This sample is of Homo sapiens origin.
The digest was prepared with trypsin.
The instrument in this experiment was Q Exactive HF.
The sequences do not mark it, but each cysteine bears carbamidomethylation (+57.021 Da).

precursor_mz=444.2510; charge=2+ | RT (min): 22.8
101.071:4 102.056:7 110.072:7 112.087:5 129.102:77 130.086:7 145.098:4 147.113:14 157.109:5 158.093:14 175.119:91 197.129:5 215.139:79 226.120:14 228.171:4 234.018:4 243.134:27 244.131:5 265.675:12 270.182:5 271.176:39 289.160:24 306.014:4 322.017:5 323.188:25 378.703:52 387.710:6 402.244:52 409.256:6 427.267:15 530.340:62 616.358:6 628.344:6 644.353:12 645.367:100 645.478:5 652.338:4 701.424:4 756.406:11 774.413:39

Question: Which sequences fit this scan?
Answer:
  LEDKLNR | 99%

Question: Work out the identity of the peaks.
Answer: {"102.06": "imm. E", "112.09": "imm. R-NH3", "157.11": "y1-H2O+", "158.09": "y1-NH3+", "175.12": "y1+", "215.14": "a2+", "243.13": "b2+", "244.13": "DK internal", "265.68": "y4++", "289.16": "y2+", "323.19": "y5++", "378.70": "y6-H2O++", "387.71": "y6++", "402.24": "y3+", "530.34": "y4+", "628.34": "y5-NH3+", "645.37": "y5+", "756.41": "y6-H2O+", "774.41": "y6+"}